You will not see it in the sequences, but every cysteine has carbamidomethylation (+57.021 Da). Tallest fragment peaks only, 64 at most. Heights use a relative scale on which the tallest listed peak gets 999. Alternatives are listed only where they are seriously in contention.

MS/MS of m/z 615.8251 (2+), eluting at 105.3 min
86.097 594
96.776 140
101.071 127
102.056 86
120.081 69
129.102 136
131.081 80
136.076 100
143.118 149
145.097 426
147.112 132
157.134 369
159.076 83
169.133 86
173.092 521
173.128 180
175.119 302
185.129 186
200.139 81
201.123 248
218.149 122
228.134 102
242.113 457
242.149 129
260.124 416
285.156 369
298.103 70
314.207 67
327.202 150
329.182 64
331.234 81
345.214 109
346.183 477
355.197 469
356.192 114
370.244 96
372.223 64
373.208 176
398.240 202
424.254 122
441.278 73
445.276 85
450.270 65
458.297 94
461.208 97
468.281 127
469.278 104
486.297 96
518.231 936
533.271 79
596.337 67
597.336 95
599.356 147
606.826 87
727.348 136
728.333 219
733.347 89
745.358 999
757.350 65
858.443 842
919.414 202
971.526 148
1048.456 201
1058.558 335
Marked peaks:
immonium L/I 86.097
immonium Q 101.071
int AS-CO 131.081
a2+ 145.097
int AS 159.076
b2+ 173.092
int SL-CO 173.128
y1+ 175.119
int QV-CO 200.139
int SL 201.123
int QV 228.134
b3-H2O+ 242.113
int LQ 242.149
b3+ 260.124
int QVG 285.156
int SLL 314.207
a4+ 345.214
y3+ 346.183
b4-H2O+ 355.197
b4+ 373.208
int LQVG 398.240
a5+ 458.297
y4+ 461.208
b5-H2O+ 468.281
b5+ 486.297
y5+ 518.231
b6-H2O+ 596.337
parent-H2O++ 606.826
y7-H2O+ 727.348
y7-NH3+ 728.333
y7+ 745.358
y8+ 858.443
y9+ 971.526
y10+ 1058.558
Sequence: TASLLQVGDGNR
Conf.: 0.99
Modifications: none
Chemical formula: C50H87N17O19
Calculated monoisotopic mass: 1229.6364 Da
Precursor mass error: -0.6 ppm
Bonds covered: 8 of 11
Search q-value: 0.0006
Observed mass: 1229.636 Da
Order not shown by the fragments: T1-A2, Q6-V7, G10-N11
Apparently also in the isolation window: ALEGEAEWEAK, 2+, precursor 616.79. Ions: y1+ 147.112, b2+ 185.129, y2+ 218.149, y4+ 533.271, y6+ 733.347, y8+ 919.414, y9+ 1048.456

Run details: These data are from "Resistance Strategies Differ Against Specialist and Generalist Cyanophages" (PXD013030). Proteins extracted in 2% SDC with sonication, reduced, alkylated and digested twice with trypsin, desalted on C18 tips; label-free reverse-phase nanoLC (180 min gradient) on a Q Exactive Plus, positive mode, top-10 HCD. Recorded for this sample: organism: Synechococcus; treatment: cyanophage infection. Proteins were cut into peptides with trypsin. Acquired with HCD fragmentation.